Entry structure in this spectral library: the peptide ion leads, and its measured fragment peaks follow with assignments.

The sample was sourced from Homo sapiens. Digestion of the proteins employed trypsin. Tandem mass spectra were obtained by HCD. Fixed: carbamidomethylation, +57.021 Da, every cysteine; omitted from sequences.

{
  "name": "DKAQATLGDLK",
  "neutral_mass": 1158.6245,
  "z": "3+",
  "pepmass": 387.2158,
  "msms": {"110.060": 2,"129.103": [39, "y1-H2O"],"130.087": [10, "y1-NH3"],"145.097": [2, "internal-AT-CO"],"147.113": [25, "y1"],"173.092": [2, "internal-AT"],"183.077": 3,"187.145": [12, "internal-TL-CO"],"197.129": [2, "internal-TL-H2O"],"200.104": [8, "internal-AQ"],"209.093": 5,"215.140": [4, "internal-TL"],"226.119": [14, "b2-H2O"],"242.187": [12, "y2-H2O"],"243.170": [2, "y2-NH3"],"244.130": [5, "b2"],"260.198": [100, "y2"],"271.141": [3, "internal-AQA"],"284.009": 3,"285.155": 3,"286.140": [17, "internal-LGD"],"297.157": [5, "b3-H2O"],"315.167": [5, "b3"],"327.168": 2,"331.132": 5,"332.194": 3,"333.187": 2,"341.699": 4,"354.179": 2,"355.160": 3,"368.340": 2,"371.231": 7,"375.223": [3, "y3"],"380.195": 2,"398.207": 3,"399.228": 4,"408.187": 3,"409.175": 2,"414.236": [3, "y4-H2O"],"425.214": [3, "b4-H2O"],"426.199": [14, "b4-NH3"],"432.247": [66, "y4"],"440.216": 7,"442.225": 2,"443.226": [13, "b4"],"479.225": 3,"496.252": [3, "b5-H2O"],"497.238": [13, "b5-NH3"],"509.238": 2,"510.271": 3,"514.263": [13, "b5"],"526.265": 2,"527.323": [2, "y5-H2O"],"545.331": [60, "y5"],"579.291": 2,"580.275": 8,"597.301": [20, "b6-H2O"],"598.290": [11, "b6-NH3"],"615.312": [8, "b6"],"646.379": [15, "y6"],"699.410": [4, "y7-H2O"],"717.416": [3, "y7"],"767.413": [2, "b8-H2O"],"882.438": [2, "b9-H2O"]}
}
ID confidence: 99%

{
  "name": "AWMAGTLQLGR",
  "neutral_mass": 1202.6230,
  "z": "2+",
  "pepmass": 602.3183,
  "msms": {"130.065": 1,"132.081": 12,"159.091": [5, "Imm-W"],"161.353": 1,"169.077": 2,"170.061": 2,"173.460": 2,"175.089": 2,"175.118": [2, "y1"],"179.520": 2,"185.106": 2,"187.086": 33,"199.180": 1,"199.400": 1,"213.102": 2,"230.129": [25, "a2"],"232.141": [3, "y2"],"258.124": [65, "b2"],"313.667": 2,"325.183": 2,"329.000": 2,"345.226": [2, "y3"],"389.164": [10, "b3"],"470.260": 3,"473.280": [8, "y4"],"553.963": 2,"554.304": 3,"559.588": 2,"586.365": [12, "y5"],"595.311": 3,"613.928": 2,"627.217": 2,"665.311": 9,"666.333": 12,"667.352": 3,"687.410": [7, "y6"],"739.392": 3,"744.436": [46, "y7"],"779.428": 8,"780.454": 2,"797.467": [3, "y8-H2O"],"815.472": [57, "y8"],"830.449": 100,"876.922": 8,"881.464": 4,"928.505": [3, "y9-H2O"],"946.513": [71, "y9"]}
}
ID confidence: 99%